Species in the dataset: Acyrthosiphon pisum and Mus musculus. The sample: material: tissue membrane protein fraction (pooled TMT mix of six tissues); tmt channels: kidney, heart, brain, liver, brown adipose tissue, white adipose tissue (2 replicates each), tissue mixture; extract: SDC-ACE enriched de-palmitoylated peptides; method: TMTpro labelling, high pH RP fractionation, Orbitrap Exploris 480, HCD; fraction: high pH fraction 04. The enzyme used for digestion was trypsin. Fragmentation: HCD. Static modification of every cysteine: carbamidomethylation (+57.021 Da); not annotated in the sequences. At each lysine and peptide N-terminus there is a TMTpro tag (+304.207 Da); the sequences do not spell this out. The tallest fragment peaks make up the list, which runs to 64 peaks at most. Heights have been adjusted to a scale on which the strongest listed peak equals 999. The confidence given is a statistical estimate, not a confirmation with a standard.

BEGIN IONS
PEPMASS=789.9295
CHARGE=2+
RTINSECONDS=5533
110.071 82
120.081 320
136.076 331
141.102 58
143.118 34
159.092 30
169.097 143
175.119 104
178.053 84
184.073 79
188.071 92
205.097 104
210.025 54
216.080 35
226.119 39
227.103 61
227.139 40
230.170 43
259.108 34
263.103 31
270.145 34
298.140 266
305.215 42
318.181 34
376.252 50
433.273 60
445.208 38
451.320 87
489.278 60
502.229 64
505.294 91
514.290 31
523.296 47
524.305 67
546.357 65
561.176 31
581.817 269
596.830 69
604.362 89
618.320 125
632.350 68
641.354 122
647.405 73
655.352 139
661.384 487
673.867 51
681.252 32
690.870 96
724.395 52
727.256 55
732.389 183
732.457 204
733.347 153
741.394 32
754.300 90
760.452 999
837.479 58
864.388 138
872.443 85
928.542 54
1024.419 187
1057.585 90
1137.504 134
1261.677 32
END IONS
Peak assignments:
ion	m/z
y1 +W	205.097
y2 +I	318.181
b1 +A	376.252
b2 +E	505.294
b3 +V	604.362
b4 +G	661.384
b5 +V	760.452
b7 +PA	928.542
b8 +E	1057.585
b10 +FG	1261.677
a5	732.457
int. PAE	298.140
int. PAEF	445.208
int. PAEFG	502.229
F immonium	120.081
W immonium	159.092
tag ion	305.215
Candidate sequences:
  AEVGVPAEFGIW	firm
Monoisotopic mass: 1577.8414 Da; Mass error: +1.9 ppm; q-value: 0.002; Species: Mus musculus; Measured neutral mass: 1577.844 Da; Cleavage: one end was not made by the enzyme